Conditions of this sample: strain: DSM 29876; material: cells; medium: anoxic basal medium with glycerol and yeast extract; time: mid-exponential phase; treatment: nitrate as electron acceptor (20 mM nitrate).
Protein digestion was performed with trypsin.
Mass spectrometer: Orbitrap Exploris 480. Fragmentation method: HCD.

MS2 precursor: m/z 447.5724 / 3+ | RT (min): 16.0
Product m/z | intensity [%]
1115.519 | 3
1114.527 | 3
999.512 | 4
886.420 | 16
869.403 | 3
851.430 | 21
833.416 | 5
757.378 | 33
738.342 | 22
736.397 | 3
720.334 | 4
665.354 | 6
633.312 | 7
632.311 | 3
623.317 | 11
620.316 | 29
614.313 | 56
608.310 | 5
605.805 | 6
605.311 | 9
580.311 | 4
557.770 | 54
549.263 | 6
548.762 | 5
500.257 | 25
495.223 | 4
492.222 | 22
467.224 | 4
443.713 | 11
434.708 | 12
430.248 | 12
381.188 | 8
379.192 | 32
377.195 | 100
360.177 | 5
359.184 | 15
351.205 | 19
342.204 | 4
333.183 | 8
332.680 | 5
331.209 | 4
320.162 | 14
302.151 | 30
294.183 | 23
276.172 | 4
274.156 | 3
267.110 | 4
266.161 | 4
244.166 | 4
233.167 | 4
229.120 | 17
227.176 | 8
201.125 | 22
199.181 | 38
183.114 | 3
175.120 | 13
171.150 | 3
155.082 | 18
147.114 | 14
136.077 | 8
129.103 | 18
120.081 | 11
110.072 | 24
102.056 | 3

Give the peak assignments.
175.120 (y1); 377.195 (y2); 492.222 (y3); 620.316 (y4); 757.378 (y5); 379.192 (y5(2+)); 886.420 (y6); 443.713 (y6(2+)); 999.512 (y7); 500.257 (y7(2+)); 1114.527 (y8); 557.770 (y8(2+)); 614.313 (y9(2+)); 227.176 (b2); 342.204 (b3); 359.184 (y2-H2O); 302.151 (y4-NH3(2+)); 434.708 (y6-H2O(2+)); 548.762 (y8-H2O(2+)); 605.311 (y9-H2O(2+)); 605.805 (y9-NH3(2+)); 199.181 (a2); 201.125 (internal-LD-CO); 229.120 (internal-LD); 266.161 (internal-HK); 267.110 (internal-EH); 381.188 (internal-HKD); 495.223 (internal-DLEH); 102.056 (immonium E); 110.072 (immonium H); 549.263 (y8-H2O(2+) 13C)

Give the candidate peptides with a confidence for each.
ILDLEHKDW[Oxidation]R
Probability: 0.90